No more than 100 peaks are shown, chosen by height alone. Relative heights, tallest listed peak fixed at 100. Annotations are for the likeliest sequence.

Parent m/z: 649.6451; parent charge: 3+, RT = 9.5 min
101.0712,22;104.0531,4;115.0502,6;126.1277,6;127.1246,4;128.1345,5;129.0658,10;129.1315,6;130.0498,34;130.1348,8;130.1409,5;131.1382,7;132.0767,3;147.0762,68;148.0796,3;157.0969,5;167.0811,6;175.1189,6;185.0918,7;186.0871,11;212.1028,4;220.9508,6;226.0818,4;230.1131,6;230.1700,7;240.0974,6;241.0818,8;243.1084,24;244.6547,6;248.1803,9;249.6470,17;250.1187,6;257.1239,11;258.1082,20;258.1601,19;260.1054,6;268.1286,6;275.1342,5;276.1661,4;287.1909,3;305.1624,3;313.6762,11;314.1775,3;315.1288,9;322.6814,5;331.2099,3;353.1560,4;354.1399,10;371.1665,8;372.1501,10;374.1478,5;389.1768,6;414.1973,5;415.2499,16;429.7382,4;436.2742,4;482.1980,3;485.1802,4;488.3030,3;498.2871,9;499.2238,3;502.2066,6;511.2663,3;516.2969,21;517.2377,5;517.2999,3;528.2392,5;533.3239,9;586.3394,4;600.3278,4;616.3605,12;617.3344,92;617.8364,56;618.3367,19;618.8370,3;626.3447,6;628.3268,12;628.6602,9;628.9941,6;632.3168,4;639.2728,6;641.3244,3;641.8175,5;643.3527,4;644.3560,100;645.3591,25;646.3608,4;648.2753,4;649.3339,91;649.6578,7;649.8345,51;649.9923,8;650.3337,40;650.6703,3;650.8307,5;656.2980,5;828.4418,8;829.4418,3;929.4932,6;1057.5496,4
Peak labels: y1 +Q (147.0762), y2 +Q (275.1342), y4 +GG (389.1768), y5 +Q (517.2377), b1 +[+229.1629]-G (287.1909), b2 +Q (415.2499), b3 +T (516.2969), b4 +Q (644.3560), b6 +PS (828.4418), b7 +T (929.4932), b8 +Q (1057.5496), y1-H2O (129.0658), y2-H2O (257.1239), y2-NH3 (258.1082), y3-NH3 (315.1288), y4-H2O (371.1665), y4-NH3 (372.1501), b3-H2O (498.2871), b4-H2O (626.3447), a3 (488.3030), a4 (616.3605), internal QGG (243.1084), internal NQM (374.1478), internal TQPS (414.1973), internal QNQM (502.2066), internal PSTQN (528.2392), internal PSTQNQ (656.2980), Q immonium (101.0712), M immonium (104.0531), whole tag (230.1700), tag reporter (126.1277), tag reporter (127.1246), tag reporter (128.1345), tag reporter (129.1315), tag reporter (130.1348), tag reporter (130.1409), tag reporter (131.1382), y1 iso1 (148.0796), b3 iso1 (517.2999), b4 iso1 (645.3591), b4 iso2 (646.3608), b6 iso1 (829.4418)
Best candidate: [+229.1629]-GQTQPSTQNQMQGGQQ
Confidence: almost certain, 99%
Molecular formula: C74[13C]4H128N25[15N]O30S | Error: +1.0 ppm | Organism: Oceanidesulfovibrio marinus | Order not shown by the fragments: P5-S6, N9-M11

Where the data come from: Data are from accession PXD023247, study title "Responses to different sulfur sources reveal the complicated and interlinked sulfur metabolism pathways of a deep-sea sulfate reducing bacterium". Sampled organism(s): Oceanidesulfovibrio marinus. Experimental condition: run type: fraction series; strain: CS1; material: cells. The enzyme used for digestion was trypsin. The instrument in this experiment was Q Exactive Plus; ions were fragmented by HCD.